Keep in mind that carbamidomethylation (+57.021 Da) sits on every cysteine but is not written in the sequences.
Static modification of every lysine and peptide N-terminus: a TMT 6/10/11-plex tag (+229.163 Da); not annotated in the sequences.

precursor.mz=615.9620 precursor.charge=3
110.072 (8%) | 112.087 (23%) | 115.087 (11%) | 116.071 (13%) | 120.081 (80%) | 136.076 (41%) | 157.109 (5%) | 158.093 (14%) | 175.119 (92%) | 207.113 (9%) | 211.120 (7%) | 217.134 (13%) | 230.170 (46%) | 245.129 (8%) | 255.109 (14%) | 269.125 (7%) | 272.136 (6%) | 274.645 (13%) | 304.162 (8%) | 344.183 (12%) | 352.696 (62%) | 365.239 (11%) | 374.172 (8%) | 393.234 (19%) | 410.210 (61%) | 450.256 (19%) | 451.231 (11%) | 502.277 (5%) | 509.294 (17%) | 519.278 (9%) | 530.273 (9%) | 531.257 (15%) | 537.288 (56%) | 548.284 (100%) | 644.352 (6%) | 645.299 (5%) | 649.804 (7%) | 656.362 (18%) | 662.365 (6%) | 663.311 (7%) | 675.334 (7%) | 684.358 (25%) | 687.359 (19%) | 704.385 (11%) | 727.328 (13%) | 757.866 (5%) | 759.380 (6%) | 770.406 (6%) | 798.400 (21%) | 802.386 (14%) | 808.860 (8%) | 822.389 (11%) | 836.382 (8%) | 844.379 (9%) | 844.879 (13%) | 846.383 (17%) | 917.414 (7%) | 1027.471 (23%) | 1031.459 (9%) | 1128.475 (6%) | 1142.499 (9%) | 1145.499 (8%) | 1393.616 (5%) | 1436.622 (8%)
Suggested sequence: YGSFNNDDRPFER, probability 99%
Molecular formula: C78[13C]4H117N22[15N]O26
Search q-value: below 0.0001
Neutral mass: 1844.864 Da
Order not shown by the fragments: N6-D7
Interpreted peaks:
548.284 → y4
175.119 → y1
120.081 → F immonium
352.696 → y5++
410.210 → y6++
537.288 → b3
230.170 → cleaved tag
136.076 → Y immonium
684.358 → b4
1027.471 → b7
112.087 → R-NH3 immonium
798.400 → b5
393.234 → b1
450.256 → b2
687.359 → y5-NH3
656.362 → a4
509.294 → a3
531.257 → y4-NH3
802.386 → y6-NH3
158.093 → y1-NH3
727.328 → y12++
217.134 → int PF-CO
274.645 → y4++
344.183 → y5-NH3++
451.231 → y3
704.385 → y5
365.239 → a1
519.278 → b3-H2O
1142.499 → b8
530.273 → y4-H2O
1031.459 → y8-NH3
1145.499 → y9-NH3
374.172 → int PFE
836.382 → b12++
245.129 → int PF
304.162 → y2
1436.622 → y12-NH3
917.414 → y7-NH3
649.804 → b9++
272.136 → int DR
770.406 → a5
157.109 → y1-H2O

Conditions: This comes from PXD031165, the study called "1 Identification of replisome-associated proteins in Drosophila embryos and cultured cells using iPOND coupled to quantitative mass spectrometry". organism=Drosophila melanogaster. Conditions of this sample: extract: iPOND streptavidin pull-down of EdU-labelled nascent chromatin; multiplexed conditions: EdU pulse and thymidine chase replicates. Digestion of the proteins employed trypsin. Dissociation method: HCD.